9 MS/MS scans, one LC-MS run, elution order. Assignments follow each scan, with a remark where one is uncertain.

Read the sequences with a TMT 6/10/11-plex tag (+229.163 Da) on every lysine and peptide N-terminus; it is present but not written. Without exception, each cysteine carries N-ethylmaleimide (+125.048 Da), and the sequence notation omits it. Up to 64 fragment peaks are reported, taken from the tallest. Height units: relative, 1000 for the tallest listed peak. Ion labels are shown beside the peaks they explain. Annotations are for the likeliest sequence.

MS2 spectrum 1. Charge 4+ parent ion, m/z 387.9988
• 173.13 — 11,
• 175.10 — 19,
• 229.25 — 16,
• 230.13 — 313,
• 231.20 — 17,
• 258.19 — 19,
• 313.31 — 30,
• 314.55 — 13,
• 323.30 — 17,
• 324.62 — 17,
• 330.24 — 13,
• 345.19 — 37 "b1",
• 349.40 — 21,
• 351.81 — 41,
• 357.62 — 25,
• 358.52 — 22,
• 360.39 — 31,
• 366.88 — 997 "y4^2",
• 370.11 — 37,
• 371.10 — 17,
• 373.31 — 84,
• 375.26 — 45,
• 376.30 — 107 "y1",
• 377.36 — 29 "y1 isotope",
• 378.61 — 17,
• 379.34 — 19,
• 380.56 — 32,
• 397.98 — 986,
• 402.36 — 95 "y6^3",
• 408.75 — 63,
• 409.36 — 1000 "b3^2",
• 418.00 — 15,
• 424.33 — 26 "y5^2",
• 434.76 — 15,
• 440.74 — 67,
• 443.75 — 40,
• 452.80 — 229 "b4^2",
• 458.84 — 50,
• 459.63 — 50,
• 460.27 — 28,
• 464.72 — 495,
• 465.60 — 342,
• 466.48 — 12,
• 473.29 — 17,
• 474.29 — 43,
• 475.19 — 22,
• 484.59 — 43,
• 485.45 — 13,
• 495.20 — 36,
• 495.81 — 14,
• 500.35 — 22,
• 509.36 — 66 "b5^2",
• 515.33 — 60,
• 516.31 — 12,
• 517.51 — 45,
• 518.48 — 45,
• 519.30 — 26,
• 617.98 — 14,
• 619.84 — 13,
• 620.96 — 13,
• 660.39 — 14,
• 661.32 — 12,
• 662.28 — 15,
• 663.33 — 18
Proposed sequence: DKDSIRK - 0.90
Modified residues: only the fixed ones; Formula: C59[13C]12H124N15[15N]3O19; Mass error: +3.7 ppm; Protein: NADH dehydrogenase [ubiquinone] 1 alpha subcomplex subunit 9, mitochondrial (Ndufa9, Q9DC69)

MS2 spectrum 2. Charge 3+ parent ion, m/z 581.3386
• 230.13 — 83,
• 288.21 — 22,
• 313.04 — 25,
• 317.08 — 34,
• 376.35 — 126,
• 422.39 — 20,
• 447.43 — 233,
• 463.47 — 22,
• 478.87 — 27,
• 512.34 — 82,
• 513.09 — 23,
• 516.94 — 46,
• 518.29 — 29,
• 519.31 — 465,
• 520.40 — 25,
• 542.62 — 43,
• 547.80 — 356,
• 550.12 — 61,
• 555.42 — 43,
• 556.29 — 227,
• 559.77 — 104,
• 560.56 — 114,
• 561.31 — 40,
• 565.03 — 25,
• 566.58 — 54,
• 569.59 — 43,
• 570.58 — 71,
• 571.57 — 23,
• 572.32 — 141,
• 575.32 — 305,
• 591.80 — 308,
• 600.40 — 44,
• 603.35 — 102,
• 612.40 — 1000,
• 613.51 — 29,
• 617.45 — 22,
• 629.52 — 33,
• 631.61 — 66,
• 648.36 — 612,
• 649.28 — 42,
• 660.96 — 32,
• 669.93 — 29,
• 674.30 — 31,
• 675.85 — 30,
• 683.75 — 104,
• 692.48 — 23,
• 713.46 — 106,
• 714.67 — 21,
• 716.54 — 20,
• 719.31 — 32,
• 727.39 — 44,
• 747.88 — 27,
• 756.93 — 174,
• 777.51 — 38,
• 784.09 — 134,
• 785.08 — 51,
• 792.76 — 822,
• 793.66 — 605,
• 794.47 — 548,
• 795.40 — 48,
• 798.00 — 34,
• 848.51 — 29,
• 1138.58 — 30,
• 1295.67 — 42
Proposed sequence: unassigned

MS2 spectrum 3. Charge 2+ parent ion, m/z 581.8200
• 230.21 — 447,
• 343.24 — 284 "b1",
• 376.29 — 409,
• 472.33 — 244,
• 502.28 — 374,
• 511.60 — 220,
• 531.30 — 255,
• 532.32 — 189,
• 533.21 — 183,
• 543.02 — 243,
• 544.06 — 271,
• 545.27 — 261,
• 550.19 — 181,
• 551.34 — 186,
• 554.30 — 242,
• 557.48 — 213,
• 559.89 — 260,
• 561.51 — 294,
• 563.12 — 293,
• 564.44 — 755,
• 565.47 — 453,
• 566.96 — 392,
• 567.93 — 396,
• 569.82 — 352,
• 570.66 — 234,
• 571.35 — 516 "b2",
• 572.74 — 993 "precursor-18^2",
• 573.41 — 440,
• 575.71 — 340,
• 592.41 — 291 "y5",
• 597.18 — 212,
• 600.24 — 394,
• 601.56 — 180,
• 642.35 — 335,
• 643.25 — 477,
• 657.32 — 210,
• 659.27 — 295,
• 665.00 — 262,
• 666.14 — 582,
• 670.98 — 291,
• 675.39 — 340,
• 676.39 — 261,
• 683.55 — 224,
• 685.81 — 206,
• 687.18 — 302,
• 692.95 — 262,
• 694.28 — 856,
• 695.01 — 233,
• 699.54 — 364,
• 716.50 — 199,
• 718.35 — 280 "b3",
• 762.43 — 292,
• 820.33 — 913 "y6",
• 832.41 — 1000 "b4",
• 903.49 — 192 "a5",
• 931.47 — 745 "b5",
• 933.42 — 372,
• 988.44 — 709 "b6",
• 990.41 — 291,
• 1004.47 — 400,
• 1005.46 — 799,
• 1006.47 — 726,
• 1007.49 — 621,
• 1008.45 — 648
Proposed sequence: LCFNVGR - 0.85 / something unlisted - 0.15
Modified residues: only the fixed ones; Formula: C49[13C]4H84N13[15N]O13S; Mass error: +7.5 ppm; Protein: WD repeat-containing protein 20 (Wdr20, Q3UWE6)

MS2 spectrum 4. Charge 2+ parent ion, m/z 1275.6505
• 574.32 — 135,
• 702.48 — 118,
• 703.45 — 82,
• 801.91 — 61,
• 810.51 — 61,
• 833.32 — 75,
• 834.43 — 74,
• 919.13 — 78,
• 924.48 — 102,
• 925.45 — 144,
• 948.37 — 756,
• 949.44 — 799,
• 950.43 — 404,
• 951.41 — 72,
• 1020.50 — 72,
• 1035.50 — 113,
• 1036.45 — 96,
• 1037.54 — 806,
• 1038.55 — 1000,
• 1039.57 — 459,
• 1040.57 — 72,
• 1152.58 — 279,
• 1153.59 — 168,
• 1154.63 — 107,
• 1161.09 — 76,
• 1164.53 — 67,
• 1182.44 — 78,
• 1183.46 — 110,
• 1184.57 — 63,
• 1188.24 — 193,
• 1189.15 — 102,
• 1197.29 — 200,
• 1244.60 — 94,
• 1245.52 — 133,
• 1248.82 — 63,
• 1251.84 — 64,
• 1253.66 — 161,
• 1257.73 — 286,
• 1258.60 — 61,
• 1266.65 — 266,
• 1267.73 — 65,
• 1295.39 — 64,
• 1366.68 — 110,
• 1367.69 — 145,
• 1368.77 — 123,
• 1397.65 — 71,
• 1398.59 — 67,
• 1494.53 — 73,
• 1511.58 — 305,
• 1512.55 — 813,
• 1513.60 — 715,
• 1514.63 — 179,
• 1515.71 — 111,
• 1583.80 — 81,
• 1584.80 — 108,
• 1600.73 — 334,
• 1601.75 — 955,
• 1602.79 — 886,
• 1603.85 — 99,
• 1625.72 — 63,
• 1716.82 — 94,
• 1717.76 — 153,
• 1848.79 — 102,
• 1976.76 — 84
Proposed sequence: unassigned

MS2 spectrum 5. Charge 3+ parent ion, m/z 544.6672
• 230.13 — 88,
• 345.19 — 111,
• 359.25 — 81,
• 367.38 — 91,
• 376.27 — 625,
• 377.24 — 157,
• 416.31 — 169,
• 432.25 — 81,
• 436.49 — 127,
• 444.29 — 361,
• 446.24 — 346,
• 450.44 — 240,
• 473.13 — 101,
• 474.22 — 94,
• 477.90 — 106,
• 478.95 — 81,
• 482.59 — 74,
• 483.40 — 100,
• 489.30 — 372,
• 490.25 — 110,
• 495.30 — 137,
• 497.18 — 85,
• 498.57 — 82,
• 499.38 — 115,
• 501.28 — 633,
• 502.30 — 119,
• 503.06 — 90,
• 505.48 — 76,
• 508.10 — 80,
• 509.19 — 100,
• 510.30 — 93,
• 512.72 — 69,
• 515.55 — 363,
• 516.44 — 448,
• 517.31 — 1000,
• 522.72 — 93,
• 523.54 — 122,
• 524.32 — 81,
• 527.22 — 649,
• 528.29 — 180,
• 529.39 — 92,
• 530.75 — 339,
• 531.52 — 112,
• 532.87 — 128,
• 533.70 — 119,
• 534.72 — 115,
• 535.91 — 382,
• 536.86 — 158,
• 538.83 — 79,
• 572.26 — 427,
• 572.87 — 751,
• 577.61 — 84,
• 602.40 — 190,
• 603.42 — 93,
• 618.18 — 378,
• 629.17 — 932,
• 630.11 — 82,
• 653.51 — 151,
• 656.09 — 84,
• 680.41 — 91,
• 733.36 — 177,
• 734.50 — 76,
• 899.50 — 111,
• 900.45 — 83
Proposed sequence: not identified

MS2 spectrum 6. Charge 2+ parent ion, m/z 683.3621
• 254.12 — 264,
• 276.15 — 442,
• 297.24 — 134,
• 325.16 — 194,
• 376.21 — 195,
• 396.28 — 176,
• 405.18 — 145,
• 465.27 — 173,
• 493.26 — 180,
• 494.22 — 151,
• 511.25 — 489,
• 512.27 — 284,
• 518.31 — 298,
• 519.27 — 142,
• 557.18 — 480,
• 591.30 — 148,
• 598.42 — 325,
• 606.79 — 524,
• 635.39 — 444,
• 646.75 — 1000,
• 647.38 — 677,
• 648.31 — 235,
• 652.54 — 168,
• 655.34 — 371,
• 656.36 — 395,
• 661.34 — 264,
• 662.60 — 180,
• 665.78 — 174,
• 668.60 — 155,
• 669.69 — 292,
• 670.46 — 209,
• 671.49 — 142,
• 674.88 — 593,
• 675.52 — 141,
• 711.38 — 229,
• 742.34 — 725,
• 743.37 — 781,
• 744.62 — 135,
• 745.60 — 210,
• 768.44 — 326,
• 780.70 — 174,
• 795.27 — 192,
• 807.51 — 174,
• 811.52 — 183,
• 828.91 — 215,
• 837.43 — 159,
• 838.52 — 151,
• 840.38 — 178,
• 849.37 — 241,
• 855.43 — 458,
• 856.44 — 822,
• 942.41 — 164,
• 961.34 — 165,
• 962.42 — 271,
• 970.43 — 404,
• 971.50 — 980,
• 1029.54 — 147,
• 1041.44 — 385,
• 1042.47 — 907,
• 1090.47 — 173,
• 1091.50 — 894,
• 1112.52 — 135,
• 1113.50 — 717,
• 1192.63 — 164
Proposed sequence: unidentified

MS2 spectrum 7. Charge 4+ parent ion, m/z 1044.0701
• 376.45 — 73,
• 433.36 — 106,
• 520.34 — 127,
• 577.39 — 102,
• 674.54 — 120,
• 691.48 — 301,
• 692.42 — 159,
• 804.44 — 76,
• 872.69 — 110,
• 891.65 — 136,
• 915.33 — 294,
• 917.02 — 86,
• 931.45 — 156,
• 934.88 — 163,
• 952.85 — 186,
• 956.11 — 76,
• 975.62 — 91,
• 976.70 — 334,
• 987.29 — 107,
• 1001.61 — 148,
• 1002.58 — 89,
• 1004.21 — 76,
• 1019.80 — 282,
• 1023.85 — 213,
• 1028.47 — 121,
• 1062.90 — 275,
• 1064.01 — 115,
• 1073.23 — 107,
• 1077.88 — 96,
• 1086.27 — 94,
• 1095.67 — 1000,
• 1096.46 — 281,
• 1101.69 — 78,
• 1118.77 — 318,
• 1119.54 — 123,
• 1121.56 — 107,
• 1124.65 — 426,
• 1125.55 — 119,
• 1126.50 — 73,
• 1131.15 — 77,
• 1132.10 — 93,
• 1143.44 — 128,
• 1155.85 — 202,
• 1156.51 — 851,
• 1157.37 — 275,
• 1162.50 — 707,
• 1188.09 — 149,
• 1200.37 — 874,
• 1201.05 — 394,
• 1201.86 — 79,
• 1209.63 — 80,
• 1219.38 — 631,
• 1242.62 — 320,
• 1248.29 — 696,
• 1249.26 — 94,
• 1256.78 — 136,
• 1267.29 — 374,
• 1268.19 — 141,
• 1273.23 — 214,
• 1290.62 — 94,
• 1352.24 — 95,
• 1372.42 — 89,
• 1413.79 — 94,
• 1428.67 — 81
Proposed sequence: unknown

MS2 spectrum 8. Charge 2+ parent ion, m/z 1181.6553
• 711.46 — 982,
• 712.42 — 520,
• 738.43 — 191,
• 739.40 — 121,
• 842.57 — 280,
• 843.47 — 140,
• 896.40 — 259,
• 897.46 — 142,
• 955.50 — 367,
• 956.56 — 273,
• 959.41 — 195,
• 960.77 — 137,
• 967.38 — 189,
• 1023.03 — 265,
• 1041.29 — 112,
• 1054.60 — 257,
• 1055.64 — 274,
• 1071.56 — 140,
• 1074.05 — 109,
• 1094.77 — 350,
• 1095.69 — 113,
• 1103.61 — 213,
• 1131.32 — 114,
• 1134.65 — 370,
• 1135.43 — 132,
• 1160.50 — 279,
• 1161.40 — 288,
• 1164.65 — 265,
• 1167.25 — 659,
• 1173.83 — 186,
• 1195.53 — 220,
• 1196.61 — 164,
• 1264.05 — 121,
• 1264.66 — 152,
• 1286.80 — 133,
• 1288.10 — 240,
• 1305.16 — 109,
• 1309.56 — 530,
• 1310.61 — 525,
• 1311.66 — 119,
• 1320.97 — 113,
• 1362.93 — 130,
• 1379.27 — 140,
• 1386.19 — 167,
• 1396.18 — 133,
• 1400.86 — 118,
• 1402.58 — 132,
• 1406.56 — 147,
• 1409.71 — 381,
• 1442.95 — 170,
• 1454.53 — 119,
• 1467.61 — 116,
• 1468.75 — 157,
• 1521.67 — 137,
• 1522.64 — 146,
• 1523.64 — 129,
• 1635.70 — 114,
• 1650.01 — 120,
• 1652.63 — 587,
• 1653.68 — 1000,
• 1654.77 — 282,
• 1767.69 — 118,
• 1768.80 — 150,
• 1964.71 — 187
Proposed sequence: no confident match

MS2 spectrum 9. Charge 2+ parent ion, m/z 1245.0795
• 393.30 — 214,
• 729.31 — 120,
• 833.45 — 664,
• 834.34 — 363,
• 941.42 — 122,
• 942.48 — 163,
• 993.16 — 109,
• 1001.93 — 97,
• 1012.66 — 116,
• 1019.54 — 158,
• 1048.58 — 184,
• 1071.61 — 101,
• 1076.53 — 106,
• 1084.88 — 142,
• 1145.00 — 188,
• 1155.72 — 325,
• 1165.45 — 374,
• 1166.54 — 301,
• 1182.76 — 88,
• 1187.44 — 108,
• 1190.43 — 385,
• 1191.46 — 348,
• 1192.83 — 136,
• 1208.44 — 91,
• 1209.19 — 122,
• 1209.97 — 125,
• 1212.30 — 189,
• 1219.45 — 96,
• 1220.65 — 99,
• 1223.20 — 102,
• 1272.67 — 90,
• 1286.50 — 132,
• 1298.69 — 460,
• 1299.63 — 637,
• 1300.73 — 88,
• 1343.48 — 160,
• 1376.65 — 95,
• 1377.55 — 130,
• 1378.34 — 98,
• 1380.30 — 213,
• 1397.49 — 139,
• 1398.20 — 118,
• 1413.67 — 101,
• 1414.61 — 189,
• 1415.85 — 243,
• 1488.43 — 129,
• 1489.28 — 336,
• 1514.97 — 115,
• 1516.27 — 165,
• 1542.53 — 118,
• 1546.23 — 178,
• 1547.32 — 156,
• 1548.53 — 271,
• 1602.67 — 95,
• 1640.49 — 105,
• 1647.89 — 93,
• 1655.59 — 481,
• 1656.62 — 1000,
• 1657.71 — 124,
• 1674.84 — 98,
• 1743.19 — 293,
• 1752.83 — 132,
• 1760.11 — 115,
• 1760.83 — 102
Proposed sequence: unidentified

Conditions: Taxonomy: Mus musculus. Protease: trypsin. Run on LTQ Orbitrap Velos, fragmented with CID. The fragment scans are low resolution (about ±0.5 m/z).